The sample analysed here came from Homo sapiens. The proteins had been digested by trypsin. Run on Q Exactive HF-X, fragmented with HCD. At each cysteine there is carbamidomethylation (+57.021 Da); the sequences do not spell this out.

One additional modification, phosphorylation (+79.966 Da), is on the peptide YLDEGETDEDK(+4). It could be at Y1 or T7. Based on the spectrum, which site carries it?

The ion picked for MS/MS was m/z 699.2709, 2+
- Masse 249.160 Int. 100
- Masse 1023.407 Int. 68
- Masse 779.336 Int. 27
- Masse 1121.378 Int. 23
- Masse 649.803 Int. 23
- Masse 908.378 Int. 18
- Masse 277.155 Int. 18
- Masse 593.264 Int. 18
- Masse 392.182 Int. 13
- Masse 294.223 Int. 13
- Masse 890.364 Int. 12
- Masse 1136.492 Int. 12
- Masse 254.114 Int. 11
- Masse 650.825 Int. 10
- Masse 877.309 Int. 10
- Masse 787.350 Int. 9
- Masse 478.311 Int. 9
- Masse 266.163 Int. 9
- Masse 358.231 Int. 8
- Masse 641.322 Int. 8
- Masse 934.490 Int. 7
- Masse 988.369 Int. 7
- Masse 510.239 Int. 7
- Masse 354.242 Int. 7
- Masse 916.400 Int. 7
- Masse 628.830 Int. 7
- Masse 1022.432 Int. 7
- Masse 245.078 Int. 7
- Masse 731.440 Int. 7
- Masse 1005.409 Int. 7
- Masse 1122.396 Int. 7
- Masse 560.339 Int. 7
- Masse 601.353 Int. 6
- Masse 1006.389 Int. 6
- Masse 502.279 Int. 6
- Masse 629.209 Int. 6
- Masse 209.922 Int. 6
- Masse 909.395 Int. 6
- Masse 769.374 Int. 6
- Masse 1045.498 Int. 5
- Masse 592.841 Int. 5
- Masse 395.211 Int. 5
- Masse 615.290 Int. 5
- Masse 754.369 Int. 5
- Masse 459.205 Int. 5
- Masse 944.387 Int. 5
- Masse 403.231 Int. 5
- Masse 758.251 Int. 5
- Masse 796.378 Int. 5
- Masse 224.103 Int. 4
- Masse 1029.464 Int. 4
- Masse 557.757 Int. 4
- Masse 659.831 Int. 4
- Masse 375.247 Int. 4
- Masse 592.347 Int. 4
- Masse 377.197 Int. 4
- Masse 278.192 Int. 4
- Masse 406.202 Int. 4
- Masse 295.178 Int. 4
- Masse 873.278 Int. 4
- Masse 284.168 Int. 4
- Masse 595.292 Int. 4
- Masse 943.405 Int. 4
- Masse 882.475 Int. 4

What is seen for b(2) at 277.155, b(3) at 392.182 and y(9) at 1121.378 fits T7 and does not fit Y1. The modification is assigned to T7: YLDEGET(ph)DEDK(+4).

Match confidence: 99%
Ions assigned:
- internal DE, 245.078
- a(2), 249.160
- y(2), 266.163
- b(2), 277.155
- y(3)-H2O, 377.197
- b(3), 392.182
- y(3), 395.211
- y(4), 510.239
- y(5)-H3PO4, 593.264
- y(7)-H3PO4, 779.336
- y(7), 877.309
- y(8)-H3PO4, 908.378
- y(9)-H3PO4, 1023.407
- y(9), 1121.378
- y(10)-H3PO4, 1136.492